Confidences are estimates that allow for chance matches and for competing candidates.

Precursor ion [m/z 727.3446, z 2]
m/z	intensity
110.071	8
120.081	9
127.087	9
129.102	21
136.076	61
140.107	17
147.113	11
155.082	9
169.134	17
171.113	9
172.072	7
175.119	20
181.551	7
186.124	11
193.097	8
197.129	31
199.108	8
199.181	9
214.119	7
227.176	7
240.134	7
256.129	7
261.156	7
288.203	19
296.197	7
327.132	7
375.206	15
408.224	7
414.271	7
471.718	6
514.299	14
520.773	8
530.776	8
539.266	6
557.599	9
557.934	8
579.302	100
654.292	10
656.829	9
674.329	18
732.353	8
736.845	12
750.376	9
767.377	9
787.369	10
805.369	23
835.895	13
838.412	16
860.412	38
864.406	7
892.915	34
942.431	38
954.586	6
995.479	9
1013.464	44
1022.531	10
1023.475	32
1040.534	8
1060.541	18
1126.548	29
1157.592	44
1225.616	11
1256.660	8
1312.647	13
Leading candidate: GNMEK(+56.03)AIDMFNK (40%); or anything else (60%)
Neutral mass: 1452.675 Da
Fragment ions: 120.081 Imm-F, 129.102 y1-H2O, 147.113 y1, 172.072 b2, 261.156 y2, 408.224 y3, 539.266 y4, 654.292 y5, 767.377 y6, 838.412 y7, 1022.531 y8

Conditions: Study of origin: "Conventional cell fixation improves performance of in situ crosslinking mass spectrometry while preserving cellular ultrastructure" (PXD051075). The study's record names Escherichia coli and Homo sapiens. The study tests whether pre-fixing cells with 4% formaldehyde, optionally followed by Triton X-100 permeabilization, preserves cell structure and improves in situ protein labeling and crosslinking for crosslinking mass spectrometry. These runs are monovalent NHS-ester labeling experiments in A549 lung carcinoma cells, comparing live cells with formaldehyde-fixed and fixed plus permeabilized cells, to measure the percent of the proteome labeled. Sample details: strain: A549; material: cells; treatment: no fixation; dose: 1 mM labeling reagent; time: 30 min labeling; medium: Ham's F-12K with 10% FBS. Cleavage enzyme: trypsin. Tandem mass spectra were obtained on Orbitrap Eclipse by means of HCD fragmentation.